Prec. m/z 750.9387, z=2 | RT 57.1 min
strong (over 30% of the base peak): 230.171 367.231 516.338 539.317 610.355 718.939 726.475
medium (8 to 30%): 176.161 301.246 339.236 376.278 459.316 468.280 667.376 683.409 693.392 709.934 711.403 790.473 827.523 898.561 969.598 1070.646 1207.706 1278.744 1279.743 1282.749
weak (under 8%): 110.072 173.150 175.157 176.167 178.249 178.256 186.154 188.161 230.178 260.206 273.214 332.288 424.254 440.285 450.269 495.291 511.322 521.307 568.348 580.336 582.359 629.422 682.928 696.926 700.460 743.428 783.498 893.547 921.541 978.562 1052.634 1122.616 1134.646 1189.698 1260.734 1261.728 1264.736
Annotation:
ion	m/z
y1	376.278
y3	580.336
y5	790.473
y9	1134.646
b1	367.231
b2	468.280
b3	539.317
b4	610.355
b5	711.403
b7	921.541
b8	978.562
y2-CH4SO	459.316
y3-CH4SO	516.338
y4-CH4SO	629.422
y5-CH4SO	726.475
y6-CH4SO	827.523
y7-CH4SO	898.561
y8-CH4SO	969.598
y9-CH4SO	1070.646
b2-H2O	450.269
b3-H2O	521.307
b5-H2O	693.392
a1	339.236
a2	440.285
a3	511.322
a4	582.359
a5	683.409
a7	893.547
p-CH4SO++	718.939
imm H	110.072
cleaved tag	230.171
Peptide candidates:
- [TMT6plex]-HTAATPLGM[Oxidation]K[TMT6plex] - 99%
Calculated mass: 1499.8536 Da; Explained intensity: 75%; Bonds covered: 8 of 9; Source protein: Thioesterase superfamily protein (Dhaf_3066, B8G028); Observed mass: 1499.863 Da; Order taken from the database: P6-L7

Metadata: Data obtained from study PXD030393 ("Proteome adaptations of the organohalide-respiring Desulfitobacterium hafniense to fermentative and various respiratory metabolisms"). The biological source of the sample is Desulfitobacterium hafniense DCB-2. Conditions of this sample: strain: DCB-2; material: cells; extract: OFF-Gel peptide fraction; fraction: 12. Digestion was done with trypsin. How were the spectra acquired? On Orbitrap Fusion Lumos, using HCD.